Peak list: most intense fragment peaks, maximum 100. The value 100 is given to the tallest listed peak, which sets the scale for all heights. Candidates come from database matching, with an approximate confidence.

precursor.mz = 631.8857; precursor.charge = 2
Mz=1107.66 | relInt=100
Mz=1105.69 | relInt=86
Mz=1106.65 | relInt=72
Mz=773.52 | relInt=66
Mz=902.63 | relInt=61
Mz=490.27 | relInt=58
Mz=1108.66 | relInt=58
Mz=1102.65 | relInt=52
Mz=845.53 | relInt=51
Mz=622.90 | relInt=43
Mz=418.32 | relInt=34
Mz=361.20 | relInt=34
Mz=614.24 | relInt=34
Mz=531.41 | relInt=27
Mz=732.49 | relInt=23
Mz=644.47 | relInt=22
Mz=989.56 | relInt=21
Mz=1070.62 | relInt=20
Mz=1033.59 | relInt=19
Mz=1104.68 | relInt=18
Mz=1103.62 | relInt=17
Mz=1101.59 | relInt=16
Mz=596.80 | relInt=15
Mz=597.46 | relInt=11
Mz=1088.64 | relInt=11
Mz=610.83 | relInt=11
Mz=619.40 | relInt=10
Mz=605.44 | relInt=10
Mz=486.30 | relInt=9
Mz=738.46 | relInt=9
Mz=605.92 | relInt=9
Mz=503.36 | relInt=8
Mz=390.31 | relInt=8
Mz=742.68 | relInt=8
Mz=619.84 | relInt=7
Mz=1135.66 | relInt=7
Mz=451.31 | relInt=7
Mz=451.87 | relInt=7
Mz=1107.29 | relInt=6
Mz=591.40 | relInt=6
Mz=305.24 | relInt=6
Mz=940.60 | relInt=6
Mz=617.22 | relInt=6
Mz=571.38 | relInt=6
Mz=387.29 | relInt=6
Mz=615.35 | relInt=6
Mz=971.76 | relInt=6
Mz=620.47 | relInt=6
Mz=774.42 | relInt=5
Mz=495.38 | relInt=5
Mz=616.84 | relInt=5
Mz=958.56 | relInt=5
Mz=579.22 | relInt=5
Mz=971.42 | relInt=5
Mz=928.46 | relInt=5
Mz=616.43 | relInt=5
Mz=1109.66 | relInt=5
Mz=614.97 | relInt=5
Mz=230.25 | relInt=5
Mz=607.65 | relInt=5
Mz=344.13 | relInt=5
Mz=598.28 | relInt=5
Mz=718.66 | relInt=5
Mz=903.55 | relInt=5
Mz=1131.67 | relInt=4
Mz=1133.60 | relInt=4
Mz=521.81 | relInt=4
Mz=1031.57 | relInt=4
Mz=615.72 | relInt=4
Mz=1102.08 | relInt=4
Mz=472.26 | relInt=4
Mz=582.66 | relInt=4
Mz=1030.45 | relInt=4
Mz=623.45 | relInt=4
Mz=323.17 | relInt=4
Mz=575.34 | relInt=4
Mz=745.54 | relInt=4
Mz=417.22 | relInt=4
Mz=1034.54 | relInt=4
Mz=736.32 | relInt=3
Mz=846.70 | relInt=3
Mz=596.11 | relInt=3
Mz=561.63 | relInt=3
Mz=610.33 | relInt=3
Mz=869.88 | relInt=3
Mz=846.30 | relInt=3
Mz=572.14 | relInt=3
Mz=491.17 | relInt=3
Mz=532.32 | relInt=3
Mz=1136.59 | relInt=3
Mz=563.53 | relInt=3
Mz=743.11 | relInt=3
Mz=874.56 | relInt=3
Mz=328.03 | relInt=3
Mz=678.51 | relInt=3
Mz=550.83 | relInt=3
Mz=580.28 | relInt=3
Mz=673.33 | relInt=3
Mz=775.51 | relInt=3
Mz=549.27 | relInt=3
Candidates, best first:
  (tmtpro)-LIIEESVR, 99%
PTMs: a TMTpro tag on the N-terminus | Molecular formula: C50[13C]7H100N12[15N]2O17 | Matched intensity: 39% | From protein: Betaine aldehyde dehydrogenase (KY5_4920, A0A291QEF3) | Location: 306-313 | Taxon: Streptomyces formicae | Stretches of unproven order: none
Ions assigned:
b4: 773.52
b5: 902.63
y4: 490.27
y7: 845.53
prec-H2O++: 622.90
b1: 418.32
y3: 361.20
b2: 531.41
y6: 732.49
b3: 644.47
b6: 989.56
b7-H2O: 1070.62
b7: 1088.64
y5: 619.40
a2: 503.36
a1: 390.31
b4 13C: 774.42
b5 13C: 903.55
y4-H2O: 472.26
a4: 745.54
y4 13C: 491.17
b2 13C: 532.32
a5: 874.56

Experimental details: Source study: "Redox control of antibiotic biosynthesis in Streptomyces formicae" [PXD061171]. Sample from Streptomyces formicae. Experimental condition: material: whole-cell biomass; medium: SFM agar; time: 5 days growth. Cleaved with trypsin. Fragmentation by CID; spectra measured on Orbitrap Eclipse. Fragment m/z values are accurate only to about 0.5.